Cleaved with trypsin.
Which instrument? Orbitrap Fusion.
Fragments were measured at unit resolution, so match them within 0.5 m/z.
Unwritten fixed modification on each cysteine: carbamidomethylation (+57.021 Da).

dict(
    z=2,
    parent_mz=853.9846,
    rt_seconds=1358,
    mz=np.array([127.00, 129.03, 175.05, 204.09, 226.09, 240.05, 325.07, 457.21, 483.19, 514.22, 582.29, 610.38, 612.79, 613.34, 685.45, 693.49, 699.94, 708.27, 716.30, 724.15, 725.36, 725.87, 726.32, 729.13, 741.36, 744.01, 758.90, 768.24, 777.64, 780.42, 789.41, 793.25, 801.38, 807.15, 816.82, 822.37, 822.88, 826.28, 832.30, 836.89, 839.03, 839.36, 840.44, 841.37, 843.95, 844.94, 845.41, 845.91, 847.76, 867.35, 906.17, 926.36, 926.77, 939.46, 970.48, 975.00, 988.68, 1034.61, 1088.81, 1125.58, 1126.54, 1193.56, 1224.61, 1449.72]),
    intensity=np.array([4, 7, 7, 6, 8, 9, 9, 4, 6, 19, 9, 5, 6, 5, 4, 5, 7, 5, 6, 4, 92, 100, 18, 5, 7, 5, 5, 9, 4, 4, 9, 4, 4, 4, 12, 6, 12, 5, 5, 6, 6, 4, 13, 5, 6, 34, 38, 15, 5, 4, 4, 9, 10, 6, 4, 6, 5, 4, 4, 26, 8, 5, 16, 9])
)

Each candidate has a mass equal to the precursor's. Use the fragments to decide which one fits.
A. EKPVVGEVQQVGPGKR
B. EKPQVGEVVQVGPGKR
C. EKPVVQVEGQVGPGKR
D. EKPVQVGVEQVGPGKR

B, that is, EKPQVGEVVQVGPGKR.

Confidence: secure
Peaks accounted for: 175.05 (y1+), 240.05 (b2-H2O+), 457.21 (y4+), 483.19 (b4+), 514.22 (y5+), 582.29 (b5+), 612.79 (y12++), 613.34 (y6+), 725.87 (y14++), 741.36 (y7+), 768.24 (b7+), 780.42 (y15-H2O++), 789.41 (y15++), 839.36 (a8+), 840.44 (y8+), 841.37 (y8+ M+1), 844.94 (prec-H2O++), 867.35 (b8+), 939.46 (y9+), 1125.58 (y11+), 1126.54 (y11+ M+1), 1193.56 (b11+), 1224.61 (y12+), 1449.72 (y14+)